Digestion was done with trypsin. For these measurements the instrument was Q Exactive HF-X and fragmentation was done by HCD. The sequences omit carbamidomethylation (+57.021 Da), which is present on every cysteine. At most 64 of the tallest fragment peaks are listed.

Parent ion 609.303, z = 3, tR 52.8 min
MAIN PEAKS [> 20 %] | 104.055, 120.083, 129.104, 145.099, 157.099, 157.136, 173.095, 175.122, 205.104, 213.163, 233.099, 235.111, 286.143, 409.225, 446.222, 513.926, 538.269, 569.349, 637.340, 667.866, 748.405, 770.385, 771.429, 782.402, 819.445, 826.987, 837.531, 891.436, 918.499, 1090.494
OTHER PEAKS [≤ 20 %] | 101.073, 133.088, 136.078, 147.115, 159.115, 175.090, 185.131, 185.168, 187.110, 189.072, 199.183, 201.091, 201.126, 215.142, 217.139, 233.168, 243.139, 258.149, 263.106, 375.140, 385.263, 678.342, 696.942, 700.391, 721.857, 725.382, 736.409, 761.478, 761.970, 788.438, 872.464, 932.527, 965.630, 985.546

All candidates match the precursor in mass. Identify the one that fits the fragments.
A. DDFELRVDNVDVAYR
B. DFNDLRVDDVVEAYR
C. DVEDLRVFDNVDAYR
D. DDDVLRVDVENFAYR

B, that is, DFNDLRVDDVVEAYR. The matched b and y ions number 2 for A, 10 for B, 2 for C and 2 for D.

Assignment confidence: 99%
What each peak is:
m/z 120.08: F immonium
m/z 136.08: Y immonium
m/z 175.12: y1
m/z 235.11: a2
m/z 263.11: b2
m/z 409.23: y3
m/z 538.27: y4
m/z 637.34: y5
m/z 667.87: y11(2+)
m/z 725.38: y12(2+)
m/z 736.41: y6
m/z 782.40: y13(2+)
m/z 1090.49: b9